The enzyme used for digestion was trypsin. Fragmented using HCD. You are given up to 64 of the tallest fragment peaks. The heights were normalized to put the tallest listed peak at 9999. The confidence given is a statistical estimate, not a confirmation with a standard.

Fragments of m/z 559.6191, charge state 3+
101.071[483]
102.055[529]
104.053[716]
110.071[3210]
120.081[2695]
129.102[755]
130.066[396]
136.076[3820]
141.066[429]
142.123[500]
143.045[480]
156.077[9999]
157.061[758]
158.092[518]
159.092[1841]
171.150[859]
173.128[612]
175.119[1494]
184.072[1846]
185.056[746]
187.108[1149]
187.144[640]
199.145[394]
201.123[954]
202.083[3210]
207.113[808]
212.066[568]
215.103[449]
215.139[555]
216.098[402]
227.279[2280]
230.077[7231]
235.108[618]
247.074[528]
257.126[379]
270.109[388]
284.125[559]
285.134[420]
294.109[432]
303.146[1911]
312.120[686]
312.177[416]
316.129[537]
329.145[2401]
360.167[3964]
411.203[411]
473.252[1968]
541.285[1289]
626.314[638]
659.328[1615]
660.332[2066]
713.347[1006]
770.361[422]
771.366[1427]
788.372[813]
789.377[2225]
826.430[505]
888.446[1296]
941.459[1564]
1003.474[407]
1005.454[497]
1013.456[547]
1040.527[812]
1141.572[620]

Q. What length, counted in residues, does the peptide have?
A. Number of residues: 14.

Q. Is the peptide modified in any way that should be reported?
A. Modifications to report: none.

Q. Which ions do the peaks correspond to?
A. 175.119 y1, 312.177 y2, 626.314 y4, 713.347 y5, 826.430 y6, 941.459 y7, 1040.527 y8, 1141.572 y9, 215.139 b2, 158.092 y1-NH3, 187.144 a2, 101.071 immonium Q, 110.071 immonium H, 136.076 immonium Y, 159.092 immonium W

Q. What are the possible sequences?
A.
1) ITGYTTVDISQWHR, 0.99

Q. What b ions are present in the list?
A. b2.